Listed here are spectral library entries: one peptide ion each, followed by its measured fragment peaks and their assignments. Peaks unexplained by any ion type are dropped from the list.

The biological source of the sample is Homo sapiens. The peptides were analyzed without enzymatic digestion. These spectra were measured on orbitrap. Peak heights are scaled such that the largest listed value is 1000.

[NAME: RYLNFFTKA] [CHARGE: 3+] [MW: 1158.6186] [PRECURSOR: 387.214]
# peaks
pic 84.082 / 122 (K-NH3 immonium)
pic 86.097 / 330 (L/I immonium)
pic 87.056 / 85 (N immonium)
pic 120.082 / 1000 (F immonium)
pic 136.076 / 25 (Y immonium)
pic 201.123 / 38 (y2-NH3)
pic 212.140 / 58 (TK-H2O internal)
pic 218.151 / 187 (y2)
pic 230.150 / 205 (TK internal)
pic 292.178 / 113 (a2)
pic 303.145 / 30 (b2-NH3)
pic 319.199 / 281 (y3)
pic 320.172 / 477 (b2)
pic 405.261 / 158 (a3)
pic 433.258 / 284 (b3)
pic 466.268 / 124 (y4)
pic 519.306 / 74 (a4)
pic 530.270 / 30 (b4-NH3)
pic 547.301 / 447 (b4)
pic 666.375 / 110 (a5)
pic 677.339 / 80 (b5-NH3)
pic 694.368 / 50 (b5)
//
Confidence: near certain, 99%

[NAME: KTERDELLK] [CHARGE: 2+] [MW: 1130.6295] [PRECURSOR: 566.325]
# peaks
pic 84.045 / 52 (E-H2O immonium)
pic 84.082 / 682 (K-NH3 immonium)
pic 86.097 / 291 (L/I immonium)
pic 101.108 / 46 (a1)
pic 129.103 / 1000 (y1-H2O)
pic 130.087 / 298 (y1-NH3)
pic 147.113 / 506 (y1)
pic 260.198 / 193 (y2)
pic 373.285 / 50 (y3)
pic 380.188 / 48 (b6++)
pic 436.729 / 193 (b7++)
pic 493.271 / 151 (b8++)
pic 502.272 / 47 (y8++)
pic 557.809 / 70 (precursor-NH3++)
pic 630.316 / 127 (b5)
pic 759.364 / 231 (b6)
pic 773.451 / 45 (y6)
pic 872.449 / 390 (b7)
pic 957.541 / 219 (a8)
pic 968.508 / 65 (b8-NH3)
pic 985.534 / 442 (b8)
pic 1003.546 / 118 (y8)
//
Confidence: near certain, 99%

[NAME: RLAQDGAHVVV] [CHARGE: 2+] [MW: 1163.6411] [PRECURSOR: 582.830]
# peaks
pic 84.044 / 42 (Q-NH3 immonium)
pic 86.097 / 55 (L/I immonium)
pic 101.072 / 40 (Q immonium)
pic 110.072 / 385 (H immonium)
pic 199.145 / 34 (y2-H2O)
pic 217.156 / 20 (y2)
pic 237.135 / 21 (HV internal)
pic 365.193 / 18 (GAHV internal)
pic 416.213 / 16 (b8-H2O++)
pic 425.221 / 1000 (b8++)
pic 474.756 / 260 (b9++)
pic 524.290 / 59 (b10++)
pic 641.339 / 23 (b6)
pic 684.384 / 43 (a7)
pic 712.377 / 408 (b7)
pic 849.432 / 114 (b8)
//
Confidence: near certain, 99%